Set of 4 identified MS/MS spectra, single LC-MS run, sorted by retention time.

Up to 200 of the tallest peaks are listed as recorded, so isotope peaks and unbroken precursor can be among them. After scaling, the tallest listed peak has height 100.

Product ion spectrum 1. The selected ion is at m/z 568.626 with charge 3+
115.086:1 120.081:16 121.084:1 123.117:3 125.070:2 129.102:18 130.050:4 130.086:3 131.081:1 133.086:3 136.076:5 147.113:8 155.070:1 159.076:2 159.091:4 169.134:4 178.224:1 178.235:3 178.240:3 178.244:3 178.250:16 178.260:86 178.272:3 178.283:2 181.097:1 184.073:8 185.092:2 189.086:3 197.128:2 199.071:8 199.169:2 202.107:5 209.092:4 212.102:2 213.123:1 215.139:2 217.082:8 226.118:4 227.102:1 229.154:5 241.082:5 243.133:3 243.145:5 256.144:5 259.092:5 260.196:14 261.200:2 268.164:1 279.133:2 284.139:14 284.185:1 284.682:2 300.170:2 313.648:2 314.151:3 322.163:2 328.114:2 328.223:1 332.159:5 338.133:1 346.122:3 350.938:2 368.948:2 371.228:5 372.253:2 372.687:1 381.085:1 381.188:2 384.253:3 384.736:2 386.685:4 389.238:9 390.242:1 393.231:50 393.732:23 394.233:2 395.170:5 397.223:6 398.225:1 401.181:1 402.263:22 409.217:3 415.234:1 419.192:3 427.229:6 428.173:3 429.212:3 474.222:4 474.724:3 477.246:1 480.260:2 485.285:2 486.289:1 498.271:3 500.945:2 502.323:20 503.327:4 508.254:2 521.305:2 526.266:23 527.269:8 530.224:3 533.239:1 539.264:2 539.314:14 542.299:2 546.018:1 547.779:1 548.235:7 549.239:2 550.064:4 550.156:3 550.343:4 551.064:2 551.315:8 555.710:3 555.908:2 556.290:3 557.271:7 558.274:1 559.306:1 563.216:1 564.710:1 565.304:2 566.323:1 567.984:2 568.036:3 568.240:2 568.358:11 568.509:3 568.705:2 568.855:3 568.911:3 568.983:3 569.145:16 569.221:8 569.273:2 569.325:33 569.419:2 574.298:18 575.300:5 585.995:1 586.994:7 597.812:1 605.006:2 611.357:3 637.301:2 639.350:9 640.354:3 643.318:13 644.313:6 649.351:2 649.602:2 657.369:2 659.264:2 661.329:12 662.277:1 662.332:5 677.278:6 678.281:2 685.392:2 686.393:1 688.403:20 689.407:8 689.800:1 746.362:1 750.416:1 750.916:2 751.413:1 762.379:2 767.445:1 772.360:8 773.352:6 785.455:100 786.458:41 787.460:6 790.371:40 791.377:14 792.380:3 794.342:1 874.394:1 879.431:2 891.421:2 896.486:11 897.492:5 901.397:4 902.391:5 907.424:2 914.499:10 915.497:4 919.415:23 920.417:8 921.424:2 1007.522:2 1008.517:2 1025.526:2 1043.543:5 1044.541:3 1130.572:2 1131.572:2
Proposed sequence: KNPSFSEEPWLEIK
Confidence: very high, 99%
Calculated monoisotopic mass: 1702.8566 Da | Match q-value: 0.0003 | Precursor neutral mass: 1702.856 Da
Ions assigned: Imm-F at 120.081, Imm-F isotope at 121.084, y1-H2O at 129.102, y1-NH3 at 130.086, y1 at 147.113, Imm-W at 159.091, int PS at 185.092, int SE-CO at 189.086, int SE-H2O at 199.071, int EP-H2O at 209.092, int NP at 212.102, int LE-CO at 215.139, int SE at 217.082, b2-NH3 at 226.118, int EP at 227.102, int EE-H2O at 241.082, int LE at 243.133, b2 at 243.145, int PW-CO at 256.144, int EE at 259.092, y2 at 260.196, y2 isotope at 261.200, int PW at 284.139, int WL at 300.170, int PSF-H2O at 314.151, b6-H2O(2+) at 322.163, int SEE-H2O at 328.114, int PSF at 332.159, int SEE at 346.122, y3-H2O at 371.228, b7-H2O(2+) at 386.685, y3 at 389.238, y3 isotope at 390.242, y6(2+) at 393.231, y6(2+) isotope at 393.732, y6(2+) 2nd isotope at 394.233, int PWL at 397.223, int PWL isotope at 398.225, b4-H2O at 409.217, int PSFS at 419.192, b4 at 427.229, int WLE at 429.212, y4 at 502.323, y4 isotope at 503.327, int EPWL at 526.266, int EPWL isotope at 527.269, int WLEI at 542.299, int PSFSE at 548.235, int PSFSE isotope at 549.239, b5-H2O at 556.290, b5-NH3 at 557.271, b5-NH3 isotope at 558.274, b5 at 574.298, b5 isotope at 575.300, int PWLEI at 639.350, int PWLEI isotope at 640.354, b6-H2O at 643.318, b6 at 661.329, b6 isotope at 662.332, int PSFSEE at 677.278, int PSFSEE isotope at 678.281, y5 at 688.403, y5 isotope at 689.407, a7 at 762.379, y6-H2O at 767.445, b7-H2O at 772.360, b7-NH3 at 773.352, y6 at 785.455, y6 isotope at 786.458, y6 2nd isotope at 787.460, b7 at 790.371, b7 isotope at 791.377, b7 2nd isotope at 792.380, a8 at 891.421, y7-H2O at 896.486, y7-H2O isotope at 897.492, b8-H2O at 901.397, b8-NH3 at 902.391, y7 at 914.499, y7 isotope at 915.497, b8 at 919.415, b8 isotope at 920.417, b8 2nd isotope at 921.424, y8-H2O at 1025.526, y8 at 1043.543, y8 isotope at 1044.541, y9 at 1130.572, y9 isotope at 1131.572

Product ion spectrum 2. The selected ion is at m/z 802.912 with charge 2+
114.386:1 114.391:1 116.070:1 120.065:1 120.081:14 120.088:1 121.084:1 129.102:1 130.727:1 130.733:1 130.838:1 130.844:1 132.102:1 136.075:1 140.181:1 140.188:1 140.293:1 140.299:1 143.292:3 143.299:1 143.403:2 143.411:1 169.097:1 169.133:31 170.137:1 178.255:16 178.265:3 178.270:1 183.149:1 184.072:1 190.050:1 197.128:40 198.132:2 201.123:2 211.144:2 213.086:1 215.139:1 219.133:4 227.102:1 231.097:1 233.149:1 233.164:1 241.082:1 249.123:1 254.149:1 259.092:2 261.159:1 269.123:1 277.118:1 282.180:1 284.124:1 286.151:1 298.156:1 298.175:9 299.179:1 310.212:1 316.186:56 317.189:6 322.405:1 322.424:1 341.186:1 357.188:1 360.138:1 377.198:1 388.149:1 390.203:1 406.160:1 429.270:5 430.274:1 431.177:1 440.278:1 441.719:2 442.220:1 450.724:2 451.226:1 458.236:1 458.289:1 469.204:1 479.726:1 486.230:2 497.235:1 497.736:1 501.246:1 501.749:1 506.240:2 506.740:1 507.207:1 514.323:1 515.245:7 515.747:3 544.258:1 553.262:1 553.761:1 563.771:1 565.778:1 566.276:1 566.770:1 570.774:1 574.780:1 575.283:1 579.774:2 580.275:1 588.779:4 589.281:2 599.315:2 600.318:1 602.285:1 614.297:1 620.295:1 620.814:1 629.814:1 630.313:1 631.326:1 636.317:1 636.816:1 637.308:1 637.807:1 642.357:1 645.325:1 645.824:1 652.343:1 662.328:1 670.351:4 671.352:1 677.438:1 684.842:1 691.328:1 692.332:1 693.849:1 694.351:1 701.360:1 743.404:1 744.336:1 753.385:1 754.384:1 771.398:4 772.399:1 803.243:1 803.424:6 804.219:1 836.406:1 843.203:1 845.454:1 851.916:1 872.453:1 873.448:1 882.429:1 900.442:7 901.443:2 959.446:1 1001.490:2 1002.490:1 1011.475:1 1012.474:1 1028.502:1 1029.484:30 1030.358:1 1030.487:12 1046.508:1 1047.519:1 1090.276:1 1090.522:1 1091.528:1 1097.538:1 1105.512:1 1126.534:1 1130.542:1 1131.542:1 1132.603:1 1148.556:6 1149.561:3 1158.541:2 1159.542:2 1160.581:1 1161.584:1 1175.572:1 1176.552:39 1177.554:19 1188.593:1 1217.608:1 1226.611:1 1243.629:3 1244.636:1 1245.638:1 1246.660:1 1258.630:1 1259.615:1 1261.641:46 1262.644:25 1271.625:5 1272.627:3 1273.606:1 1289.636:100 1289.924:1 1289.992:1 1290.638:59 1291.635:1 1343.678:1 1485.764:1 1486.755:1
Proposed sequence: ERAELATEEFLPVT
Confidence: very high, 99%
Calculated monoisotopic mass: 1603.8094 Da | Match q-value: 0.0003 | Precursor neutral mass: 1603.809 Da
Ions assigned: y1 at 120.065, Imm-F at 120.081, Imm-F isotope at 121.084, int PV-CO at 169.133, int PV-CO isotope at 170.137, int LP-CO at 183.149, int PV at 197.128, int PV isotope at 198.132, y2-H2O at 201.123, int LP at 211.144, int TE-H2O at 213.086, y2 at 219.133, int TE at 231.097, int FL-CO at 233.164, int EE-H2O at 241.082, int EF-CO at 249.123, int EE at 259.092, int FL at 261.159, b2-NH3 at 269.123, int EF at 277.118, b2 at 286.151, y3-H2O at 298.175, y3-H2O isotope at 299.179, int LPV at 310.212, y3 at 316.186, y3 isotope at 317.189, b3 at 357.188, int TEE at 360.138, b7-H2O(2+) at 377.198, int EEF-H2O at 388.149, int EFL at 390.203, int EEF at 406.160, y4 at 429.270, y4 isotope at 430.274, int ATEE at 431.177, b8-H2O(2+) at 441.719, b8-H2O(2+) isotope at 442.220, b8(2+) at 450.724, b8(2+) isotope at 451.226, a4 at 458.236, b4-NH3 at 469.204, b4 at 486.230, b9-H2O(2+) at 506.240, b9-H2O(2+) isotope at 506.740, int TEEF at 507.207, b9(2+) at 515.245, b9(2+) isotope at 515.747, b10-H2O(2+) at 579.774, b10-H2O(2+) isotope at 580.275, b10(2+) at 588.779, b10(2+) isotope at 589.281, b5 at 599.315, b5 isotope at 600.318, b11-H2O(2+) at 636.317, b11-H2O(2+) isotope at 636.816, a6 at 642.357, b11(2+) at 645.325, b11(2+) isotope at 645.824, b6-H2O at 652.343, b6 at 670.351, b6 isotope at 671.352, b12-H2O(2+) at 684.842, b12(2+) at 693.849, b12(2+) isotope at 694.351, a7 at 743.404, b7-H2O at 753.385, b7-H2O isotope at 754.384, b7 at 771.398, b7 isotope at 772.399, b8-H2O at 882.429, b8 at 900.442, b8 isotope at 901.443, a9 at 1001.490, a9 isotope at 1002.490, b9-H2O at 1011.475, b9-H2O isotope at 1012.474, b9 at 1029.484, b9 isotope at 1030.487, a10 at 1148.556, a10 isotope at 1149.561, b10-H2O at 1158.541, b10-H2O isotope at 1159.542, b10 at 1176.552, b10 isotope at 1177.554, a11 at 1261.641, a11 isotope at 1262.644, b11-H2O at 1271.625, b11-H2O isotope at 1272.627, b11 at 1289.636, b11 isotope at 1290.638, b11 2nd isotope at 1291.635, b13 at 1485.764, b13 isotope at 1486.755

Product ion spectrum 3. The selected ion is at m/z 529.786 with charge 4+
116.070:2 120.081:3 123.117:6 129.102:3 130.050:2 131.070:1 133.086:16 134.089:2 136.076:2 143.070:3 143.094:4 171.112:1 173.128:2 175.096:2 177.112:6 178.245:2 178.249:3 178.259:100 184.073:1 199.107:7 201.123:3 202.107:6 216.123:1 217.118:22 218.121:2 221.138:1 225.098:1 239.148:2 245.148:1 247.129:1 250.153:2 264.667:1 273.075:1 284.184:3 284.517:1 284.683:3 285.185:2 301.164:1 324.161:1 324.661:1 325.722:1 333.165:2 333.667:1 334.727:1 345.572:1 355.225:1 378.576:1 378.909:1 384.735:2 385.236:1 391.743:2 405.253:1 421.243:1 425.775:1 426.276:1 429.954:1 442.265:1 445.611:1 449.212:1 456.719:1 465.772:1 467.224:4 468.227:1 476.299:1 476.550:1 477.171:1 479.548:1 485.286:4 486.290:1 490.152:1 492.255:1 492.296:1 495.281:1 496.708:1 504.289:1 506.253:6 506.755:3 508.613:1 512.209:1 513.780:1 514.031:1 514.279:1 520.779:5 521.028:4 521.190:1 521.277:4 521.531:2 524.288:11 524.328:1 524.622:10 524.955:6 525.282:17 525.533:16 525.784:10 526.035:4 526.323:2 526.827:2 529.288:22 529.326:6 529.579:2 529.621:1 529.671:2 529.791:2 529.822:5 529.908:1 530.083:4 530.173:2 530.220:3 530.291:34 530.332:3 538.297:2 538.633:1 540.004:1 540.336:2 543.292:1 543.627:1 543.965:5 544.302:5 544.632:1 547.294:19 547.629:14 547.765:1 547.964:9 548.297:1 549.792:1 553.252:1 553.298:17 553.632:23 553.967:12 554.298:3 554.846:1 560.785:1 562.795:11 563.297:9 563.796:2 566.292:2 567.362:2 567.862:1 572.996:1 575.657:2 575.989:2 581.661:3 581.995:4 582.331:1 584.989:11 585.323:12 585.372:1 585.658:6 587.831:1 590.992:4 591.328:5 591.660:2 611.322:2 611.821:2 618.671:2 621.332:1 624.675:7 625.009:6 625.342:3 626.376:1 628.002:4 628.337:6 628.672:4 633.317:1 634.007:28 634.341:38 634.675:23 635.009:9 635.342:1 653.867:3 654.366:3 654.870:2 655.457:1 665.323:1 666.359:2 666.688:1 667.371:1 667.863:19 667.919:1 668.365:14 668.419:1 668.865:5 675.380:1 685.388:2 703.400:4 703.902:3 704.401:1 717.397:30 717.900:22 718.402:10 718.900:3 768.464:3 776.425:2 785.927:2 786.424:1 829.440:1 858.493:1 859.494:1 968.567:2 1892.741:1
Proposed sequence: SRDRFSYVLPLVHSLEPT
Confidence: very high, 99%
Calculated monoisotopic mass: 2115.1113 Da | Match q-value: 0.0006 | Precursor neutral mass: 2115.115 Da
Ions assigned: Imm-F at 120.081, Imm-Y at 136.076, y2-H2O at 199.107, y2 at 217.118, y2 isotope at 218.121, y6-H2O(2+) at 333.165, y6-H2O(2+) isotope at 333.667, b7(2+) at 456.719, int HSLE at 467.224, int HSLE isotope at 468.227, b8(2+) at 506.253, b8(2+) isotope at 506.755, b13(3+) at 524.288, b13(3+) isotope at 524.622, b13(3+) 2nd isotope at 524.955, prec-H2O(4+) at 525.282, prec-NH3(4+) at 525.533, prec-NH3(4+) isotope at 525.784, prec-NH3(4+) 2nd isotope at 526.035, b14(3+) at 553.298, b14(3+) isotope at 553.632, b14(3+) 2nd isotope at 553.967, b14(3+) 3rd isotope at 554.298, b9(2+) at 562.795, b9(2+) isotope at 563.297, b9(2+) 2nd isotope at 563.796, b15(3+) at 590.992, b15(3+) isotope at 591.328, b15(3+) 2nd isotope at 591.660, b10(2+) at 611.322, b10(2+) isotope at 611.821, b16(3+) at 634.007, b16(3+) isotope at 634.341, b16(3+) 2nd isotope at 634.675, b16(3+) 3rd isotope at 635.009, y6-H2O at 665.323, b17(3+) at 666.359, b17(3+) isotope at 666.688, b11(2+) at 667.863, b11(2+) isotope at 668.365, b11(2+) 2nd isotope at 668.865, y12-H2O(2+) at 675.380, b12(2+) at 717.397, b12(2+) isotope at 717.900, b12(2+) 2nd isotope at 718.402, b12(2+) 3rd isotope at 718.900, b13(2+) at 785.927, b13(2+) isotope at 786.424, b14(2+) at 829.440

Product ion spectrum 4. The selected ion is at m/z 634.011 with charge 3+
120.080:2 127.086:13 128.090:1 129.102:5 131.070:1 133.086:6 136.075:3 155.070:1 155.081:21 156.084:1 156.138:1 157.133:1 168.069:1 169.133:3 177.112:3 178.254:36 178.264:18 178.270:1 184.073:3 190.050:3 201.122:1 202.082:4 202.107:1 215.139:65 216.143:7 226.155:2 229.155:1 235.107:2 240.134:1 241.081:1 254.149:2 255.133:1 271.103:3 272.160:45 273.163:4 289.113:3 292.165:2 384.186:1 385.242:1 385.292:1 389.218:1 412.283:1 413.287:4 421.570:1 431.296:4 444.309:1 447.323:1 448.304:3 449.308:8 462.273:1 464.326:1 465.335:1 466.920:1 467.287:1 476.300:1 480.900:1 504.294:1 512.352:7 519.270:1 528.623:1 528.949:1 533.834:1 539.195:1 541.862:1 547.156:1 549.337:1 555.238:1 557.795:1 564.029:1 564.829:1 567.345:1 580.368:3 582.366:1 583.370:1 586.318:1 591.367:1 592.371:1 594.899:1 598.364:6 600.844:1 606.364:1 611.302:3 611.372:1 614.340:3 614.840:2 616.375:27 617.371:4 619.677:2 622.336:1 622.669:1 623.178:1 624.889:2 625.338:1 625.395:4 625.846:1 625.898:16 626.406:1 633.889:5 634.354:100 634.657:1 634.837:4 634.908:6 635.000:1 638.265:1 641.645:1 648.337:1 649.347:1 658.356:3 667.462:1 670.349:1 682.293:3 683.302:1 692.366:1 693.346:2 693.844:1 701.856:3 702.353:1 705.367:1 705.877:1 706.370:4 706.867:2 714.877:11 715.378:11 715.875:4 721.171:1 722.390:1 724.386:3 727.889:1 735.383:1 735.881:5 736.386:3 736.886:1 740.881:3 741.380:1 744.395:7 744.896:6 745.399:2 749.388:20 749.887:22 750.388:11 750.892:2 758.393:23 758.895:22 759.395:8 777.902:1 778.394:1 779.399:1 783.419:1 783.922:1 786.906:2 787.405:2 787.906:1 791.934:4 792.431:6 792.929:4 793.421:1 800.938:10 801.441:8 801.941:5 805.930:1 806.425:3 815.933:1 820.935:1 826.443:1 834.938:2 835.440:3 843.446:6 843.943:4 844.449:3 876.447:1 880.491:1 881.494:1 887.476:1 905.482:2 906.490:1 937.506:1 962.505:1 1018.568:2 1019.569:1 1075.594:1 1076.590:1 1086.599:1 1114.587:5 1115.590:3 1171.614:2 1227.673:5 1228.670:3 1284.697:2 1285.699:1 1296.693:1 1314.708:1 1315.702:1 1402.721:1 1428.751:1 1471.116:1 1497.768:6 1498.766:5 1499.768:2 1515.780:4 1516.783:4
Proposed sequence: [Gln->pyro-Glu]-QEEKILRYALSNSIGPV
Confidence: very high, 99%
Calculated monoisotopic mass: 1899.0102 Da | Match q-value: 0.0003 | Precursor neutral mass: 1899.011 Da
Ions assigned: int GP-CO at 127.086, int GP-CO isotope at 128.090, Imm-Y at 136.075, int GP at 155.081, int GP isotope at 156.084, int SN-H2O at 184.073, int LS at 201.122, int SN at 202.082, y2 at 215.139, y2 isotope at 216.143, int YA at 235.107, b2 at 241.081, y3-H2O at 254.149, int SNS-H2O at 271.103, y3 at 272.160, y3 isotope at 273.163, int SNS at 289.113, y4 at 385.242, int LRYA at 504.294, b9(2+) at 557.795, y6 at 586.318, b5 at 611.302, b10(2+) at 614.340, b10(2+) isotope at 614.840, b11-NH3(2+) at 649.347, b12-H2O(2+) at 705.877, b6-H2O at 706.370, b12(2+) at 714.877, b12(2+) isotope at 715.378, b12(2+) 2nd isotope at 715.875, b6 at 724.386, b13-H2O(2+) at 749.388, b13-H2O(2+) isotope at 749.887, b13-H2O(2+) 2nd isotope at 750.388, b13-H2O(2+) 3rd isotope at 750.892, b13(2+) at 758.393, b13(2+) isotope at 758.895, b13(2+) 2nd isotope at 759.395, b14-H2O(2+) at 805.930, b14-NH3(2+) at 806.425, b15-NH3(2+) at 834.938, b15-NH3(2+) isotope at 835.440, b15(2+) at 843.446, b15(2+) isotope at 843.943, b15(2+) 2nd isotope at 844.449, b7 at 880.491, b7 isotope at 881.494, a9 at 1086.599, b9 at 1114.587, b9 isotope at 1115.590, b10 at 1227.673, b10 isotope at 1228.670, b11-H2O at 1296.693, b11 at 1314.708, b11 isotope at 1315.702, b12 at 1428.751, b13-H2O at 1497.768, b13-H2O isotope at 1498.766, b13-H2O 2nd isotope at 1499.768, b13 at 1515.780, b13 isotope at 1516.783

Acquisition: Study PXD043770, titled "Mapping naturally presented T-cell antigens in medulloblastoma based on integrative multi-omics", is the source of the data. Organism(s): Homo sapiens. Immunopeptidomics atlas of medulloblastoma: HLA class I and class II peptides were immunoprecipitated from tumors of patients and sequenced by LC-MS/MS to find tumor-associated antigens, compared against a benign immunopeptidome database and integrated with transcriptomic and epigenetic data. Each tumor gives HLA class I and, for some, class II eluates, often with repeated injections. Recorded for this sample: material: brain tumor tissue; clinical group: medulloblastoma; extract: HLA class II immunoprecipitation (Tü39 and L243). The samples were not digested with a protease. Recorded with HCD fragmentation (instrument: Orbitrap Fusion Lumos).